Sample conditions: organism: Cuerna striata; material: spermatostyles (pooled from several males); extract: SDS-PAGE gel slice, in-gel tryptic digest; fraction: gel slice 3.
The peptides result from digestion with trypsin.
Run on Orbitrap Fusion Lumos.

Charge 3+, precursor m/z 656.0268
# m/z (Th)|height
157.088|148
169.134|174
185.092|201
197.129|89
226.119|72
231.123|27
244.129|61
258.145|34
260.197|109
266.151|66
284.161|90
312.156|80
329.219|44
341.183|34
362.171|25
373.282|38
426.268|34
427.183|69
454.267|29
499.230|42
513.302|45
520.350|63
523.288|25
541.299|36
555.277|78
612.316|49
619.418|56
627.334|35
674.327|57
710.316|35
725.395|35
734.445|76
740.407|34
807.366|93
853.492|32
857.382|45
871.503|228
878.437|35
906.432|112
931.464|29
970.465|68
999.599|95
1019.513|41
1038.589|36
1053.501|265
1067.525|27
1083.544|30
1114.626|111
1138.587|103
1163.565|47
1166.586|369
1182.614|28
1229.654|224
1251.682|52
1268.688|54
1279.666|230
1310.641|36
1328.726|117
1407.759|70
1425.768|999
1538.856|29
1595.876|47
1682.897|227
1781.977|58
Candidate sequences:
1. SPVSGLPVDDKHDVFLLK - 0.99
Molecular formula: C90H144N22O27 | Monoisotopic mass: 1965.0571 Da | Precursor mass error: +0.7 ppm | Explained intensity: 63% | Cleavages seen: 15 of 17 | Protein match: Uncharacterized protein (g.18179, A0A1B6FYU9) | Peptide ends: one end was not made by the enzyme | Order taken from the database: S1-P2, L17-K18
Assigned peaks: 169.134 [int. PV-CO], 185.092 [b2], 197.129 [int. PV], 244.129 [int. DK], 258.145 [int. SGL], 260.197 [y2], 266.151 [b3-H2O], 284.161 [b3], 312.156 [int. PVD], 341.183 [int. PVSG], 362.171 [int. DVF], 373.282 [y3], 427.183 [int. PVDD], 454.267 [int. PVSGL], 499.230 [int. HDVF], 513.302 [a6], 520.350 [y4], 523.288 [b6-H2O], 541.299 [b6], 555.277 [int. PVDDK], 619.418 [y5], 674.327 [b13 2+], 734.445 [y6], 853.492 [y7-H2O], 871.503 [y7], 999.599 [y8], 1114.626 [y9], 1229.654 [y10], 1328.726 [y11], 1407.759 [y12-H2O], 1425.768 [y12], 1538.856 [y13], 1595.876 [y14], 1682.897 [y15], 1781.977 [y16]